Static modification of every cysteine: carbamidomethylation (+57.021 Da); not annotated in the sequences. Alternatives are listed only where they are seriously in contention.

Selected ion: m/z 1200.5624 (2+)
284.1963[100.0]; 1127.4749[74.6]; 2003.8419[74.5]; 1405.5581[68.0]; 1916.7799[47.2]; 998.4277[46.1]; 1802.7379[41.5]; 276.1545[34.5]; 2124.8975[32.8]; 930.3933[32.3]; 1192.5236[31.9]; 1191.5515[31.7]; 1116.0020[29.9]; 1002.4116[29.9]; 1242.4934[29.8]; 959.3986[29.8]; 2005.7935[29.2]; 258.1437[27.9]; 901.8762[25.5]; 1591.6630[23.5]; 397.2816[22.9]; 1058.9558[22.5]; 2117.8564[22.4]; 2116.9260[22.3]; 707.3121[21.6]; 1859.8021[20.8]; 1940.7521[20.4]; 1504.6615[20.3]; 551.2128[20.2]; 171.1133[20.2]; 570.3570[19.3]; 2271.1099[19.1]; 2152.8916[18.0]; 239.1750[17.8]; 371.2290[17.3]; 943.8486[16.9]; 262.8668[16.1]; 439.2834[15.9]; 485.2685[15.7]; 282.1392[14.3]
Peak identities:
276.1545,y2 +EK
551.2128,y4 +CD
707.3121,y5 +R
998.4277,y8 +GSF
1127.4749,y9 +E
1242.4934,y10 +D
1405.5581,y11 +Y
1504.6615,y12 +V
1591.6630,y13 +S
1802.7379,y15 +PN
901.8762,y15^2
1859.8021,y16 +G
930.3933,y16^2
1916.7799,y17 +G
2003.8419,y18 +S
1002.4116,y18^2
2116.9260,y19 +L
1058.9558,y19^2
171.1133,b2 +GI
284.1963,b3 +I
397.2816,b4 +L
258.1437,y2-H2O
1191.5515,parent-H2O^2
371.2290,internal-ILSG
Likeliest peptide: GIILSGGPNSVYDEGSFRCDEK [99%]
Calculated monoisotopic mass: 2399.1063 Da
Error: +1.6 ppm
Backbone bonds with an ion: 15 of 21
From protein: GMP synthase [glutamine-hydrolyzing] (guaA, A0ABN3Z535)
Protein positions: 52-73
Organism: Bacillus atrophaeus
Precursor neutral mass: 2399.110 Da

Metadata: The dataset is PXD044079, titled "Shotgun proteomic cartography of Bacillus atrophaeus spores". The sample was taken from Bacillus atrophaeus ATCC 9372. Sample details: strain: ATCC 9372; material: spores; extract: SDS-PAGE single band, trypsin digest. Protease used: trypsin. Tandem mass spectra were obtained on Q Exactive HF.